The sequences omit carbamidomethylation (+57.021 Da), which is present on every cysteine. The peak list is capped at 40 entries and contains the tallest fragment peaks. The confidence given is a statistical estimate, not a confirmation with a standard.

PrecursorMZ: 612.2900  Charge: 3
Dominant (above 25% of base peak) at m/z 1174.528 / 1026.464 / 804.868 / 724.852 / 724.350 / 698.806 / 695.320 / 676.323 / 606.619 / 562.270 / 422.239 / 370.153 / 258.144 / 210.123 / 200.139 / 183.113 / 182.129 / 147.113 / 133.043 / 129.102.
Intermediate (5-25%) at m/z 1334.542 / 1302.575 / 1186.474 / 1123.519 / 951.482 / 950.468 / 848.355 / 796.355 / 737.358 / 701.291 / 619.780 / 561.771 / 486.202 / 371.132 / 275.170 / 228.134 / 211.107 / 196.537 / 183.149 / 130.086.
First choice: QVCPLDNRDWEFQK 99%
Modified residues: only the fixed ones
Formula: C80H119N23O25S
Theoretical neutral mass: 1833.8468 Da
Error: +0.7 ppm
Explained intensity: 53%
Cleavages seen: 7 of 13
Protein: RING-type domain-containing protein (SMACR_07095, A0A8S8ZRB0)
Position in protein: 106-119
Organism: Sordaria macrospora
Fragment ions: 129.102 [y1-H2O], 130.086 [y1-NH3], 133.043 [imm. C(cam)], 147.113 [y1], 200.139 [a2], 210.123 [b2-H2O], 211.107 [b2-NH3], 228.134 [b2], 258.144 [y2-NH3], 275.170 [y2], 370.153 [b3-H2O], 371.132 [b3-NH3], 422.239 [y3], 486.202 [int(CPLD)], 561.771 [y8++], 606.619 [prec-NH3+++], 695.320 [b6-H2O], 698.806 [b11-NH3++], 724.350 [y11++], 737.358 [y5]

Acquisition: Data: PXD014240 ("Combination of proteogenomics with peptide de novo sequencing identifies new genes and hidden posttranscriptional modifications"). Taxon: Sordaria macrospora. Sample details: strain: R19027 (wild type); genotype: wild type; genome: PRJNA391581; material: mycelium; time: 7 days; medium: BMM liquid medium; method: trypsin digestion, pH 8. The digestion used trypsin.